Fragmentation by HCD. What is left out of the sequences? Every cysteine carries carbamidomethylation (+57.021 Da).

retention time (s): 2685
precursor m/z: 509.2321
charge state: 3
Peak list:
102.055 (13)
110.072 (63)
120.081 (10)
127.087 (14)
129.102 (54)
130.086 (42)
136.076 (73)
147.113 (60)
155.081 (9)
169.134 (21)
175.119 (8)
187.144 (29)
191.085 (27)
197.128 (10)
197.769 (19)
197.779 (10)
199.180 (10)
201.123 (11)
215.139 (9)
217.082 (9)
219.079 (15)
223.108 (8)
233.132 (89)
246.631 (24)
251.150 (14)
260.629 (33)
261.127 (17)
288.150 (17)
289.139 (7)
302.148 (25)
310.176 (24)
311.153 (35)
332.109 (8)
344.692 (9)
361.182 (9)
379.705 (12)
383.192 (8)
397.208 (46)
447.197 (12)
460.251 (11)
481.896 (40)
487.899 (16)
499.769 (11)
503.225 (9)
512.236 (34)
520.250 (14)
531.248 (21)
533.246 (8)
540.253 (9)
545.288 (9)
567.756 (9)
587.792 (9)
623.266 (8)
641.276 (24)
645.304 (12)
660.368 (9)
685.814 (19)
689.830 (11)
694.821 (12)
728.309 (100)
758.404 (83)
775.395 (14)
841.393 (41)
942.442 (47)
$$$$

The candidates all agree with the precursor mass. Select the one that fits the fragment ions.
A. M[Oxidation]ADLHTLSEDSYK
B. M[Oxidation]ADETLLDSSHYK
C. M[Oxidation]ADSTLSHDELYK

A: M[Oxidation]ADLHTLSEDSYK.

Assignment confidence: 99%
Annotated peaks:
mz,ion
147.113,y1 +K
310.176,y2 +Y
397.208,y3 +S
512.236,y4 +D
641.276,y5 +E
728.309,y6 +S
841.393,y7 +L
942.442,y8 +T
540.253,y9^2+ +H
689.830,y12^2+ +ADL
219.079,b2 +M[Oxidation]A
129.102,y1-H2O
130.086,y1-NH3
623.266,y5-H2O
531.248,y9-H2O^2+
587.792,y10-H2O^2+
645.304,y11-H2O^2+
155.081,b2-CH4SO
383.192,b4-CH4SO
520.250,b5-CH4SO
191.085,a2
487.899,p-CH4SO^3+
503.225,p-H2O^3+
187.144,int. TL-CO
197.128,int. TL-H2O
201.123,int. LS
215.139,int. TL
217.082,int. SE
251.150,int. LH
332.109,int. SED
102.055,immonium E
110.072,immonium H
136.076,immonium Y